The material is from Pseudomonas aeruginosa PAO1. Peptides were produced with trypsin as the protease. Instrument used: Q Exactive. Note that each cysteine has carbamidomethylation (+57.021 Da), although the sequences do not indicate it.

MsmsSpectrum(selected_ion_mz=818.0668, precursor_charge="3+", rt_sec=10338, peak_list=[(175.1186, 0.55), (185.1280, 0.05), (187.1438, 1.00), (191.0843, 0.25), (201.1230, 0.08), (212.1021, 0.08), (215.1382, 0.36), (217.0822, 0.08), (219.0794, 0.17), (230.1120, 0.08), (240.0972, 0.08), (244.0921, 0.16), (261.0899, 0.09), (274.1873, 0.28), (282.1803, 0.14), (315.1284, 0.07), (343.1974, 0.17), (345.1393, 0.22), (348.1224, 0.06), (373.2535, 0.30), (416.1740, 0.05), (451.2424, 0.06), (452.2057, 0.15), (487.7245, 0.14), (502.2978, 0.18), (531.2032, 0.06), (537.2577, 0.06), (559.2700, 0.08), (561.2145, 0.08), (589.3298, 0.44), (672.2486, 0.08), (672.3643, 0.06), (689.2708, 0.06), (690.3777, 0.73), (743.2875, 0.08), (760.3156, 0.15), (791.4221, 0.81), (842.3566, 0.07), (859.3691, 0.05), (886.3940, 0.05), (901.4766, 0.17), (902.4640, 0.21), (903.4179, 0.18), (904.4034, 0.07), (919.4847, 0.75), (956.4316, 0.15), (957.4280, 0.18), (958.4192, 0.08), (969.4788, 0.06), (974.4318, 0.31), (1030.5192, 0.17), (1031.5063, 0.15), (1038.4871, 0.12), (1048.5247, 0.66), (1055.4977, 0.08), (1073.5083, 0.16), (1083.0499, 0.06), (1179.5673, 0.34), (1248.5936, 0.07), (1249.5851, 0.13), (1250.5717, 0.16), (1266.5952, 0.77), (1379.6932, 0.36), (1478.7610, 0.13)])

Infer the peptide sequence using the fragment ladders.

The neutral mass of the precursor (m/z 818.0668, 3+) is 2451.179 Da.

y ladder, read from the C-terminal end, beginning with water plus a proton (19.018):
y1 175.1186: +156.1008 = R
y2 274.1873: +99.0687 = V
y3 373.2535: +99.0662 = V
y4 502.2978: +129.0443 = E
y5 589.3298: +87.0320 = S
y6 690.3777: +101.0479 = T
y7 791.4221: +101.0444 = T
y8 919.4847: +128.0626 = Q
y9 1048.5247: +129.0400 = E
y10 1179.5673: +131.0426 = M
y11 1266.5952: +87.0279 = S
y12 1379.6932: +113.0980 = L/I
y13 1478.7610: +99.0678 = V
Step from the final y ion to the whole peptide (MH+): 973.42 = residues not identified by this step

b series, reading in from the N-terminus, initial value a proton (1.007):
b2 215.1382: +214.1309 = possibly L/I + T (order not shown)
b3 343.1974: +128.0592 = Q
b5 559.2700: +216.0726 = possibly D + T, or E + S (order not shown)
b? 974.4318: +415.1618 = residues not identified by this step
b? 1073.5083: +99.0765 = V

From these steps alone: [gap 214.1309]Q[gap 216.0726][gap 415.1618]VLSMEQTTSEVVR. L = Leu or Ile.

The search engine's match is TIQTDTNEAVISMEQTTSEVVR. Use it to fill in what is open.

TI weighs 214.132, for the gap of 214.1309.
TD weighs 216.075, for the gap of 216.0726.
TNEA weighs 415.170, for the gap of 415.1618.
Total: 2451.180 Da calculated, 2451.179 Da from the precursor.

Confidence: 99%
Interpreted peaks: {"y1+": 175.1186, "y2+": 274.1873, "y3+": 373.2535, "y4+": 502.2978, "y5+": 589.3298, "y6+": 690.3777, "y7+": 791.4221, "y8+": 919.4847, "y9+": 1048.5247, "y10+": 1179.5673, "y11+": 1266.5952, "y12+": 1379.6932, "y13+": 1478.7610, "y19++": 1055.4977, "b2+": 215.1382, "b3+": 343.1974, "b5+": 559.2700, "b9+": 974.4318, "b10+": 1073.5083, "y6-H2O+": 672.3643, "y8-H2O+": 901.4766, "y8-NH3+": 902.4640, "y8-H2O++": 451.2424, "y9-H2O+": 1030.5192, "y9-NH3+": 1031.5063, "y11-H2O+": 1248.5936, "y11-NH3+": 1249.5851, "b9-H2O+": 956.4316, "a2+": 187.1438, "internal SM-CO": 191.0843, "internal IS": 201.1230, "internal QT-H2O": 212.1021, "internal TD": 217.0822, "internal SM": 219.0794, "internal QT": 230.1120, "internal NE": 244.0921, "internal ME": 261.0899, "internal NEA": 315.1284, "internal QTD": 345.1393, "internal SME": 348.1224, "internal TNEA": 416.1740}